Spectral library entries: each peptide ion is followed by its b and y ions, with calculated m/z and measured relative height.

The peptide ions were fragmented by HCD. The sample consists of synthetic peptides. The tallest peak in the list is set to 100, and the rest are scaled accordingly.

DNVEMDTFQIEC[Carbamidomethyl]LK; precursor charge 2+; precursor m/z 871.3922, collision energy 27
- 230.077,100% "b2"
- 1284.596,63% "y10"
- 1413.639,59% "y11"
- 1153.556,58% "y9"
- 329.146,44% "b3"
- 549.270,30% "y4"
- 458.188,28% "b4"
- 1038.529,26% "y8"
- 662.354,23% "y5"
- 790.413,23% "y6"
- 937.481,22% "y7"
- 420.228,20% "y3"
- 147.113,8% "y1"
- 589.229,7% "b5"
- 805.303,7% "b7"
- 260.197,6% "y2"
- 952.372,5% "b8"
- 642.802,4% "y10^2"
- 1512.707,4% "y12"

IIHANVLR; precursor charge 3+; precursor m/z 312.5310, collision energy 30
- 355.209,100% "y6^2"
- 572.352,88% "y5"
- 175.119,28% "y1"
- 501.314,26% "y4"
- 288.203,23% "y2"
- 364.234,10% "b3"
- 709.410,9% "y6"
- 387.271,7% "y3"
- 411.751,5% "y7^2"
- 549.314,3% "b5"

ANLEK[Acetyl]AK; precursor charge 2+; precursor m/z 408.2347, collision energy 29
- 388.255,100% "y3"
- 186.087,87% "b2"
- 517.298,83% "y4"
- 630.382,81% "y5"
- 315.695,8% "y5^2"
- 744.425,8% "y6"
- 147.113,5% "y1"
- 299.171,5% "b3"
- 372.716,5% "y6^2"

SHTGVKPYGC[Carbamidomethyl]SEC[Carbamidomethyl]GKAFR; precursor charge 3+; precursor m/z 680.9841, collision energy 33
- 225.098,100% "b2"
- 1431.614,32% "y12"
- 716.311,26% "y12^2"
- 738.372,23% "y6"
- 1171.498,18% "y10"
- 175.119,16% "y1"
- 326.146,15% "b3"
- 780.358,14% "y13^2"
- 954.446,14% "y8"
- 578.341,11% "y5"
- 867.414,11% "y7"
- 393.224,10% "y3"
- 482.236,9% "b5"
- 858.403,9% "y15^2"
- 908.927,9% "y16^2"
- 1334.562,8% "y11"
- 586.253,7% "y10^2"
- 1114.477,6% "y9"
- 383.167,5% "b4"
- 369.689,4% "y6^2"
- 521.319,4% "y4"
- 667.784,4% "y11^2"
- 322.187,3% "y2"
- 544.253,3% "b10^2"
- 557.742,3% "y9^2"
- 829.893,3% "y14^2"
- 1174.531,3% "b11"
- 610.331,2% "b6"

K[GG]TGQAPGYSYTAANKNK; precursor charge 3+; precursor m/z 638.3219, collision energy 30
- 600.310,100% "b5"
- 657.328,93% "y12^2"
- 746.416,87% "y7"
- 754.384,75% "b7"
- 645.368,47% "y6"
- 909.479,35% "y8"
- 996.511,35% "y9"
- 574.331,33% "y5"
- 785.386,29% "y15^2"
- 917.448,28% "b8"
- 692.846,26% "y13^2"
- 835.910,24% "y16^2"
- 498.759,23% "y9^2"
- 147.113,22% "y1"
- 1004.480,20% "b9"
- 261.156,17% "y2"
- 455.243,16% "y8^2"
- 502.743,16% "b9^2"
- 344.193,15% "b2"
- 373.711,14% "y7^2"
- 503.294,12% "y4"
- 389.251,10% "y3"
- 580.291,9% "y10^2"
- 1216.596,9% "y11"
- 323.188,8% "y6^2"

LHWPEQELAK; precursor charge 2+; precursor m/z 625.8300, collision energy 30
- 251.150,100% "b2"
- 814.430,90% "y7"
- 1000.510,83% "y8"
- 437.230,57% "b3"
- 569.288,27% "y9^2"
- 147.113,6% "y1"
- 218.150,5% "y2"
- 588.335,5% "y5"
- 920.426,5% "b7"
- 500.759,4% "y8^2"
- 331.234,3% "y3"
- 460.277,3% "y4"
- 717.378,3% "y6"
- 1033.510,3% "b8"
- 1104.547,3% "b9"
- 460.717,2% "b7^2"
- 791.383,1% "b6"

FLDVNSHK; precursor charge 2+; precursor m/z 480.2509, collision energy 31
- 699.342,100% "y6"
- 812.426,26% "y7"
- 584.315,21% "y5"
- 261.160,12% "b2"
- 284.172,12% "y2"
- 485.247,12% "y4"
- 376.187,9% "b3"
- 371.204,8% "y3"
- 406.717,6% "y7^2"
- 147.113,3% "y1"
- 350.175,3% "y6^2"
- 292.661,2% "y5^2"

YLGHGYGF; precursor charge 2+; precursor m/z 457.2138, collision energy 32
- 166.086,100% "y1"
- 637.273,44% "y6"
- 223.108,38% "y2"
- 528.257,33% "b5"
- 750.357,21% "y7"
- 580.251,20% "y5"
- 691.320,12% "b6"
- 748.341,12% "b7"

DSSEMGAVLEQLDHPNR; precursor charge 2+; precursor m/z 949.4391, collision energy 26
- 386.215,100% "y3"
- 1121.570,100% "y9"
- 523.274,75% "y4"
- 678.240,50% "b7"
- 891.926,50% "y16^2"
- 1008.486,50% "y8"
- 1220.638,50% "y10"
- 1348.697,50% "y12"
- 674.852,25% "y12^2"
- 740.372,25% "y13^2"
- 879.443,25% "y7"
- 1512.663,25% "b14"

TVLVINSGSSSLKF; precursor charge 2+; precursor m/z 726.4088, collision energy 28
- 314.207,100% "b3"
- 1039.542,94% "y10"
- 201.123,86% "b2"
- 926.458,63% "y9"
- 413.276,53% "b4"
- 1251.694,47% "y12"
- 1138.610,45% "y11"
- 812.415,30% "y8"
- 294.181,18% "y2"
- 725.383,14% "y7"
- 626.351,13% "y12^2"
- 526.360,9% "b5"
- 520.275,8% "y10^2"
- 494.297,6% "y4"
- 166.086,5% "y1"
- 581.329,5% "y5"
- 668.361,4% "y6"
- 407.265,3% "y3"
- 640.403,3% "b6"
- 958.520,3% "b10"
- 727.435,2% "b7"
- 1158.636,2% "b12"

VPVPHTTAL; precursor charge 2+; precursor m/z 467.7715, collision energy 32
- 639.346,100% "y6"
- 197.128,42% "b2"
- 418.237,38% "y8^2"
- 132.102,27% "y1"
- 738.414,18% "y7"
- 835.467,15% "y8"
- 203.139,13% "y2"
- 542.293,11% "y5"
- 803.441,5% "b8"
- 366.706,4% "b7^2"

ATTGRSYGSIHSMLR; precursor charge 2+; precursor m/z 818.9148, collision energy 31
- 175.119,100% "y1"
- 609.797,66% "b12^2"
- 1150.567,53% "y10"
- 900.472,40% "y8"
- 566.281,39% "b11^2"
- 731.859,39% "b14^2"
- 994.495,38% "b10"
- 675.317,35% "b13^2"
- 487.262,29% "b5"
- 506.276,29% "y4"
- 643.334,28% "y5"
- 1462.711,28% "b14"
- 1063.535,23% "y9"
- 1131.554,20% "b11"
- 288.203,14% "y2"
- 682.349,13% "y12^2"
- 881.411,12% "b9"
- 419.243,11% "y3"
- 732.872,10% "y13^2"
- 173.092,9% "b2"
- 574.294,9% "b6"
- 756.419,9% "y6"
- 843.451,9% "y7"
- 794.379,7% "b8"
- 737.358,6% "b7"

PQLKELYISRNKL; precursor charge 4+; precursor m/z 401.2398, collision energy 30
- 226.119,100% "b2"
- 132.102,98% "y1"
- 617.373,92% "y5"
- 447.264,64% "y7^2"
- 730.457,48% "y6"
- 339.203,43% "b3"
- 365.732,36% "y6^2"
- 309.190,25% "y5^2"
- 893.520,24% "y7"
- 490.952,23% "b12^3"
- 632.375,21% "y10^2"
- 503.806,20% "y8^2"
- 298.674,15% "b5^2"
- 355.216,15% "b6^2"
- 530.341,14% "y4"
- 568.327,14% "y9^2"
- 596.340,14% "b5"
- 467.298,8% "b4"
- 410.240,6% "b10^3"
- 260.197,5% "y2"
- 614.856,5% "b10^2"
- 709.424,5% "b6"
- 872.488,5% "b7"
- 436.747,4% "b7^2"

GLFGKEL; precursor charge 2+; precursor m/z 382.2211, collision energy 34
- 446.261,100% "y4"
- 593.329,62% "y5"
- 389.239,50% "y3"
- 171.113,45% "b2"
- 132.102,14% "y1"
- 261.145,9% "y2"
- 632.340,5% "b6"
- 318.181,2% "b3"